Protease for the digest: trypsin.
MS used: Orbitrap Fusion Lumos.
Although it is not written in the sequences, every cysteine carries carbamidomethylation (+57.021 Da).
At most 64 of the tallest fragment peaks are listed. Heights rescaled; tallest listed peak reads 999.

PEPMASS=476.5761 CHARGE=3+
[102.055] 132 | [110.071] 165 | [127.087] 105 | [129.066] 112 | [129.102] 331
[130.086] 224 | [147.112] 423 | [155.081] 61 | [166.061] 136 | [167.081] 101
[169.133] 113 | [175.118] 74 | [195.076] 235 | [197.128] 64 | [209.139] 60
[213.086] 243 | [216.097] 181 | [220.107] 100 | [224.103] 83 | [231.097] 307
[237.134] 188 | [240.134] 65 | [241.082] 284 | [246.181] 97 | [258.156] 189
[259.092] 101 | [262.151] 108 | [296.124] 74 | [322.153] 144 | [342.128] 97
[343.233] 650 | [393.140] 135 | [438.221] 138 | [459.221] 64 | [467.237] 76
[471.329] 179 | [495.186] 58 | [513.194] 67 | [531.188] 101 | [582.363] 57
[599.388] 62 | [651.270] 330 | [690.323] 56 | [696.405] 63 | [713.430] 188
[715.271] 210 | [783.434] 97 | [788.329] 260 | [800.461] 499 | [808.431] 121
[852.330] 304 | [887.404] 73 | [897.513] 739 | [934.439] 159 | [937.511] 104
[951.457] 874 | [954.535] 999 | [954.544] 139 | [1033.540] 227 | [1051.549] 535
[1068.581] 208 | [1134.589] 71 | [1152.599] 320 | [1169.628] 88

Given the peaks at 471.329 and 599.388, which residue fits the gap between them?
The gap is 128.059, which matches glutamine (Q), residue mass 128.059.

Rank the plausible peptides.
- EETNGPSNQKPVK: very high

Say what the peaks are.
  147.11 y1
  246.18 y2
  343.23 y3
  471.33 y4
  599.39 y5
  713.43 y6
  800.46 y7
  897.51 y8
  954.54 y9
  1068.58 y10
  1169.63 y11
  259.09 b2
  129.10 y1-18
  130.09 y1-17
  582.36 y5-17
  696.41 y6-17
  783.43 y7-17
  937.51 y9-17
  1051.55 y10-17
  1152.60 y11-17
  241.08 b2-18
  342.13 b3-18
  513.19 b5-18
  102.06 a1
  231.10 a2
  127.09 internal GP-28
  155.08 internal GP
  169.13 internal PV-28
  197.13 internal PV
  216.10 internal TN

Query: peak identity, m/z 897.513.
m/z 897.513, ion y8, the last 8 residues (PSNQKPVK), charge 1+.

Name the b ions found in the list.
b2.

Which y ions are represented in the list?
y1, y2, y3, y4, y5, y6, y7, y8, y9, y10 and y11.

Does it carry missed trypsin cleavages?
There are none.